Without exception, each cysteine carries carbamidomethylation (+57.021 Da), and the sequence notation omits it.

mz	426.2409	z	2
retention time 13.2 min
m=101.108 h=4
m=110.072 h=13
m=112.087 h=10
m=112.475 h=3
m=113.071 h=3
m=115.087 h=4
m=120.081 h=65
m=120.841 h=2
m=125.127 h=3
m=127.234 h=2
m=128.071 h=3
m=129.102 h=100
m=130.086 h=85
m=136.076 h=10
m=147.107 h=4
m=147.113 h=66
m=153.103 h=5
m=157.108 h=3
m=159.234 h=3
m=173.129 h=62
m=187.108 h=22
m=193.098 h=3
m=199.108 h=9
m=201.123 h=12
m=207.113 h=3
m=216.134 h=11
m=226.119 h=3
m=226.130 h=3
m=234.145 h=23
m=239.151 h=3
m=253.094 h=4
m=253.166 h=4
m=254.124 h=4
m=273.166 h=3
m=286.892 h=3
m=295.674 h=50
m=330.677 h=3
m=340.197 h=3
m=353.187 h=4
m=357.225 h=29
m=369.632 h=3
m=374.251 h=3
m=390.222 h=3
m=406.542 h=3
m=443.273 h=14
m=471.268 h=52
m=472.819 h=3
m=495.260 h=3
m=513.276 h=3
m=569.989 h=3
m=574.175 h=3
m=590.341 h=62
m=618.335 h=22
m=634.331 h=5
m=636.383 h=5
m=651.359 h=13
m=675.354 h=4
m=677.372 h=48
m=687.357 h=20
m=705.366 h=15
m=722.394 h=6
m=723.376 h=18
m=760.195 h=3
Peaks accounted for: 147.113 y1 | 234.145 y2 | 495.260 y4 | 651.359 y5 | 201.123 b2 | 357.225 b3 | 471.268 b4 | 618.335 b5 | 705.366 b6 | 353.187 b6++ | 129.102 y1-H2O | 130.086 y1-NH3 | 216.134 y2-H2O | 634.331 y5-NH3 | 340.197 b3-NH3 | 687.357 b6-H2O | 173.129 a2 | 443.273 a4 | 590.341 a5 | 677.372 a6 | 101.108 imm. K | 112.087 imm. R-NH3 | 120.081 imm. F
Putative IDs:
1. SLRNFSK [strong]
Elemental formula: C37H62N12O11
Calculated mass: 850.4661 Da
Explained intensity: 76%
Bond coverage: 5 of 6
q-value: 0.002
Observed mass: 850.467 Da
Residues whose order the peaks leave open: S1-L2

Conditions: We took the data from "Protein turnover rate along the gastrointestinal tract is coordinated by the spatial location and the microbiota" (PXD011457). The analysed material came from Mus musculus. Experimental condition: fraction: SAX fraction pH 11. Peptides were produced with trypsin as the protease. Fragmentation type: HCD.